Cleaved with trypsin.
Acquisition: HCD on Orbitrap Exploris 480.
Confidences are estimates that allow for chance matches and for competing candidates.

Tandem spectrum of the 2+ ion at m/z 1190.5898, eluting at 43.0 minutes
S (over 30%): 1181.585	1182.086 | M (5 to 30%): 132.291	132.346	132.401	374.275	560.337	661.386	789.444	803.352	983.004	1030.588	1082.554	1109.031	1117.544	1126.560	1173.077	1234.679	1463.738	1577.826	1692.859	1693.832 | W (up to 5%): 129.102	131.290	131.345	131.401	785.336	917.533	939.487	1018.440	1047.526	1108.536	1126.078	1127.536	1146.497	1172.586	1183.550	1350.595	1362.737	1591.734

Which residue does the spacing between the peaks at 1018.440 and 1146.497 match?
The interval measures 128.057 and matches glutamine (Q), residue mass 128.059.

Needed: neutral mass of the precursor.
(m/z − 1.00728) × 2 = 2379.165 Da.

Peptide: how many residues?
Residues: 22.

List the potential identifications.
#1 ESAQSGKDNTQGFLQQTGEKVK (99%)

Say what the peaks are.
129.102 [y1-H2O], 374.275 [y3], 560.337 [y5], 661.386 [y6], 785.336 [b8-H2O], 789.444 [y7], 803.352 [b8], 939.487 [y17++], 983.004 [y18++], 1018.440 [b10], 1030.588 [y9], 1082.554 [y20++], 1108.536 [b21-H2O++], 1109.031 [b21-NH3++], 1117.544 [b21++], 1126.078 [y21++], 1146.497 [b11], 1181.585 [p-H2O++], 1182.086 [p-NH3++], 1234.679 [y11], 1350.595 [b13], 1362.737 [y12], 1577.826 [y14], 1591.734 [b15], 1692.859 [y15]

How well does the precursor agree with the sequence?
The calculated value is m/z 1190.5906, and the resulting error is -0.7 ppm.

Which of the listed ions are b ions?
b8, b10, b11, b13, b15 and b21.